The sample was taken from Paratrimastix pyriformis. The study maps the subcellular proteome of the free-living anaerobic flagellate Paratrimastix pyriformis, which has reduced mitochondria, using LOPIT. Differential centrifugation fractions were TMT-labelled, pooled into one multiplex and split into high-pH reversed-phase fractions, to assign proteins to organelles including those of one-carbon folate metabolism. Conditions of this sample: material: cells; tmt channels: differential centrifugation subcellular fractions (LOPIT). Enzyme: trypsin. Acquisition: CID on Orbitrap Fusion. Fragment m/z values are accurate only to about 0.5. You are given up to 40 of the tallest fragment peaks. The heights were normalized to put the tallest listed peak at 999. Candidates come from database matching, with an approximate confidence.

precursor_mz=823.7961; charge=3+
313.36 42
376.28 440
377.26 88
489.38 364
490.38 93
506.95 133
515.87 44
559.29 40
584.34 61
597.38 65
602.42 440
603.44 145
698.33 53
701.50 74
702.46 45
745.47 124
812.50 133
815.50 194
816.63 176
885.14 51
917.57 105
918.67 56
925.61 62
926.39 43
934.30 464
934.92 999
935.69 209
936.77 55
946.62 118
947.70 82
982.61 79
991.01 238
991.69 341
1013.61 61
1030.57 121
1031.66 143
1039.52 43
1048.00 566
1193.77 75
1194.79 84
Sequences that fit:
1) [+229.1629]-SLESVATLYDSQMNVLLK[+229.1629] - 99%
Monoisotopic mass: 2468.3602 Da | Precursor mass error: +2.5 ppm | Matched intensity: 70% | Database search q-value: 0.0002 | Source protein: Eukaryotic translation initiation factor 2 alpha kinase (PAPYR_934, A0ABQ8UT59) | Protein positions: 1049-1066 | Species: Paratrimastix pyriformis | Observed mass: 2468.366 Da | Order not shown by the fragments: S1-E3, S4-V5, A6-T7, D10-S11
Labelled peaks:
- y1+, 376.28
- y2+, 489.38
- y3+, 602.42
- y4+, 701.50
- y5+, 815.50
- y6+, 946.62
- b3+, 559.29
- b5+, 745.47
- b7+, 917.57
- b8+, 1030.57
- b8++, 515.87
- b9+, 1193.77
- b9++, 597.38
- b11++, 698.33
- b14++, 885.14
- b15++, 934.92
- b16++, 991.01
- b17++, 1048.00
- b8-NH3+, 1013.61
- b15-H2O++, 925.61
- y1+ iso1, 377.26
- y2+ iso1, 490.38
- y3+ iso1, 603.44
- b7+ iso1, 918.67
- y6+ iso1, 947.70